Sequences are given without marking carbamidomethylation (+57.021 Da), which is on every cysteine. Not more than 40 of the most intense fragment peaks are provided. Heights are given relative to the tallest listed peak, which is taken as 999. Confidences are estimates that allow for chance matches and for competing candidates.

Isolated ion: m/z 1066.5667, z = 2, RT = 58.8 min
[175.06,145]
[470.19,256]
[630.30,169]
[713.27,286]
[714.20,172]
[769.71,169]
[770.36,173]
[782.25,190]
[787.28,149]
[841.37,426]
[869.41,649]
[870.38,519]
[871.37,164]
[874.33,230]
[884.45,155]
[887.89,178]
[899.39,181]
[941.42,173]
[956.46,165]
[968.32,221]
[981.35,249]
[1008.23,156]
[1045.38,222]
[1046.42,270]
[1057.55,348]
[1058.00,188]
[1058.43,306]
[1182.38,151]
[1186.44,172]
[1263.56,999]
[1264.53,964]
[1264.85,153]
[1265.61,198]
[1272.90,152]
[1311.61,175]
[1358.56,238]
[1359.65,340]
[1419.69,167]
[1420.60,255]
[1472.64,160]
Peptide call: KLIDQDGVPVVFGGWTSASR - very likely, 90%
Formula: C96H150N26O29
Monoisotopic mass: 2131.1062 Da
Error: +5.9 ppm
Intensity explained: 47%
Peak labels: y1 (175.06) | b4 (470.19) | b6 (713.27) | b6+i (714.20) | b7 (770.36) | a8 (841.37) | b8 (869.41) | y9 (968.32) | prec-18^2 (1057.55) | y12 (1263.56) | y12+i (1264.53) | b12 (1311.61) | y14 (1419.69)

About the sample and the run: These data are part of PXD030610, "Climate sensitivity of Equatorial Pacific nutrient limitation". The sample: organism: marine plankton community; material: filtered near-surface seawater particles. Proteins were cut into peptides with trypsin. Data acquired on Orbitrap Fusion. Fragment m/z values are accurate only to about 0.5.